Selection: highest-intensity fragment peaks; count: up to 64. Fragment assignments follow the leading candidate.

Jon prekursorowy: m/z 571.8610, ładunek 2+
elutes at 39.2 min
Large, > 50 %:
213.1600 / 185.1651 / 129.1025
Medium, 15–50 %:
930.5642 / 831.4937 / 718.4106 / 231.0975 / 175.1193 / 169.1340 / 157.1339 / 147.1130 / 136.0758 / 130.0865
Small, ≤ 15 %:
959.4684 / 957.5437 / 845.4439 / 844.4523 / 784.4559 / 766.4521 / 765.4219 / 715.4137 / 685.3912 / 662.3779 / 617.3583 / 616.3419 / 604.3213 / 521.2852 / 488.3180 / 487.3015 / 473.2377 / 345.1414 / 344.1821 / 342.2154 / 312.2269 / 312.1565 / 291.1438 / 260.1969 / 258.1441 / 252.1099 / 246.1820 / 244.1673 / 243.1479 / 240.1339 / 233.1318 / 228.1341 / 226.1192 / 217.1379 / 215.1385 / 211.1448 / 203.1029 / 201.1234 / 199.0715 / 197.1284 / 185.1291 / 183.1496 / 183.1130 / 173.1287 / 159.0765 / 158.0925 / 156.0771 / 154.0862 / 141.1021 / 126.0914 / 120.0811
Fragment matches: 147.1130 -> y_1 | 246.1820 -> y_2 | 488.3180 -> y_4 | 617.3583 -> y_5 | 718.4106 -> y_6 | 831.4937 -> y_7 | 930.5642 -> y_8 | 213.1600 -> b_2 | 312.2269 -> b_3 | 129.1025 -> y_1-H2O | 130.0865 -> y_1-NH3 | 185.1651 -> a_2 | 197.1284 -> internal-LT-H2O | 203.1029 -> internal-TE-CO | 215.1385 -> internal-LT | 231.0975 -> internal-TE | 243.1479 -> internal-NK | 342.2154 -> internal-NKV | 344.1821 -> internal-LTE | 345.1414 -> internal-TEN | 473.2377 -> internal-TENK
Best hit: VLVLTENKVK
Chance of being right: 0.99
Calculated mass: 1141.7071 Da
Precursor error: +0.3 ppm
Share of listed intensity explained: 57%
Bonds covered: 7 of 9
Stretches of unproven order: V1-L2, N7-K8
Probably mixed in: AILEVESPKR, 2+, precursor 571.33. Ions: 175.1193 -> y_1 | 185.1291 -> b_2 | 487.3015 -> y_4 | 616.3419 -> y_5 | 715.4137 -> y_6 | 844.4523 -> y_7 | 957.5437 -> y_8

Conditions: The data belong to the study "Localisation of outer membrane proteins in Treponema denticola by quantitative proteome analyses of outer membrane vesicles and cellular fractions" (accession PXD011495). The sample was prepared from Treponema denticola ATCC 35405. Sample details: strain: ATCC 35405. Proteins were subjected to digestion with trypsin. Mass spectrometer: Q Exactive. Fragmentation method: HCD.